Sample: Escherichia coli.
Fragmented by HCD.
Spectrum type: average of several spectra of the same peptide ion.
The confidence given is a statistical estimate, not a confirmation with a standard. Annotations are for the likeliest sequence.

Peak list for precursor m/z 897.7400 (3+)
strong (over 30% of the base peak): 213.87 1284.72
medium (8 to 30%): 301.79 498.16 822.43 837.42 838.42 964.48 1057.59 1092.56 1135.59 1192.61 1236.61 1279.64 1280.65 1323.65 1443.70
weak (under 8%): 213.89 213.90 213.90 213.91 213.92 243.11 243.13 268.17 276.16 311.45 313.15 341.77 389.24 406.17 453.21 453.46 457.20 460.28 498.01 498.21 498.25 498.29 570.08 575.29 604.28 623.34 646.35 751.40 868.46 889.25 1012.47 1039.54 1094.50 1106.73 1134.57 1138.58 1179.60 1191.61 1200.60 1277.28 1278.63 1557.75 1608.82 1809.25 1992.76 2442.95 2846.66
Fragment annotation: 276.16 = y2 +EK; 389.24 = y3 +I; 460.28 = y4 +A; 623.34 = y5 +Y; 751.40 = y6 +Q; 822.43 = y7 +A; 1092.56 = y10 +GNV; 1179.60 = y11 +S; 1236.61 = y12 +G; 1323.65 = y13 +S; 1608.82 = y16 +VSV
Match: H[Phospho]GMGFEGMRVSVSGSGNVAQYAIEK [fairly high, 90%]
Formula: C111H176N33O39PS2
Monoisotopic mass: 2690.1982 Da
Explained intensity: 16%
Bonds covered: 11 of 24
Protein's organism: Escherichia coli